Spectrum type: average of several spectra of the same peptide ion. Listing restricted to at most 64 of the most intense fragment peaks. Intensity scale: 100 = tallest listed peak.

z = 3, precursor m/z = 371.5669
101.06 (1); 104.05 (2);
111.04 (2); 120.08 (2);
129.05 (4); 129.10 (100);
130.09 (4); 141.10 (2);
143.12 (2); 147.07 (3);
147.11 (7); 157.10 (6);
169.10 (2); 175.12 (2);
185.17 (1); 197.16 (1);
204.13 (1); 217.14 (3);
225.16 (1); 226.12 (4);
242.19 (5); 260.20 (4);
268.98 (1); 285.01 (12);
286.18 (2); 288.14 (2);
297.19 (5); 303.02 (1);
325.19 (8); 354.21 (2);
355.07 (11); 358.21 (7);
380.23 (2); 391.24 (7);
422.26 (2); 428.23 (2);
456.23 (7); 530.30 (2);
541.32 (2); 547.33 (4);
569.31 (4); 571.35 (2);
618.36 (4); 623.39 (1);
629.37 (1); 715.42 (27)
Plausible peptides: {"GVLKPAGVMLK": 0.99}
Elemental formula: C51H93N13O12S; Theoretical neutral mass: 1111.6787 Da; Backbone bonds with an ion: 9 of 10; Protein's organism: Escherichia coli
Peak annotations:
  129.10 a2
  715.42 y7
  325.19 int PAGV
  391.24 y3
  147.11 y1
  358.21 y7^2
  456.23 int PAGVM
  157.10 b2
  242.19 a3
  297.19 int KPA
  226.12 int PAG
  618.36 y6
  547.33 y5
  260.20 y2
  130.09 y1-17
  569.31 int PAGVML
  169.10 int PA
  104.05 immonium M
  354.21 int KPAG
  288.14 int GVM
  141.10 int PA-28
  530.30 y5-17
  422.26 y8^2
  623.39 b7

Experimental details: The sample was taken from Escherichia coli. Fragment ions were generated by HCD.